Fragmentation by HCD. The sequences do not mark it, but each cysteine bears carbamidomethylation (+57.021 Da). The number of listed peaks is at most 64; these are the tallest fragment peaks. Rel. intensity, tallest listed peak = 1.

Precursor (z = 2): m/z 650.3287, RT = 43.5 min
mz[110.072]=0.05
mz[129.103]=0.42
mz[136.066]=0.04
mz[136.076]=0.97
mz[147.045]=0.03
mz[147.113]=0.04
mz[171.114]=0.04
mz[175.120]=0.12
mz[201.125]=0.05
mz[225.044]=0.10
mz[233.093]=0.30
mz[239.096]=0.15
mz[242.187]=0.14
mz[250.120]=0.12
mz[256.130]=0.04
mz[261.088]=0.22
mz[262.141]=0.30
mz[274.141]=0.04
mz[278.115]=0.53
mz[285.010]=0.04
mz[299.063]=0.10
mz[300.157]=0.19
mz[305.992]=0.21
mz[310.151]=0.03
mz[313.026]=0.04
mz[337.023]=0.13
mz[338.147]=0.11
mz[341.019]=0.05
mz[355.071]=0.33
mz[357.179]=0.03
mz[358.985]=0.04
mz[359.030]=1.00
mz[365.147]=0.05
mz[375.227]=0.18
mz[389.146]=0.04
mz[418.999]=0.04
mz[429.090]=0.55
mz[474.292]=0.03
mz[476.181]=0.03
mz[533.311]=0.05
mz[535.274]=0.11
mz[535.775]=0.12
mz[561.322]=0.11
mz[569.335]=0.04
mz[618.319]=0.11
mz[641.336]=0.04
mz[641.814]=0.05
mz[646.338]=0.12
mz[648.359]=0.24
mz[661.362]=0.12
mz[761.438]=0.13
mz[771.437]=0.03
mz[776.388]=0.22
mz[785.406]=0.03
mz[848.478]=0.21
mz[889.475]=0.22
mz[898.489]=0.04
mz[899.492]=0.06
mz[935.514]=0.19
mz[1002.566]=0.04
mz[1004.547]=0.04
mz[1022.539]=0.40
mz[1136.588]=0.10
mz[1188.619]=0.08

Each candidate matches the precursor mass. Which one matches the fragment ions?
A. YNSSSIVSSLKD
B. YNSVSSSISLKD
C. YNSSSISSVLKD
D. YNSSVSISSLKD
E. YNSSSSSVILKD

YNSSSISSVLKD, listed as C.

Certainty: 99%
Labelled peaks: immonium Y at 136.08; a(2) at 250.12; internal SSV-H2O at 256.13; b(2)-NH3 at 261.09; y(2) at 262.14; internal SSV at 274.14; b(2) at 278.12; b(3) at 365.15; y(3) at 375.23; y(4) at 474.29; y(5) at 561.32; precursor-NH3++ at 641.81; y(6) at 648.36; y(7) at 761.44; y(8) at 848.48; y(9) at 935.51; y(10) at 1022.54; y(11) at 1136.59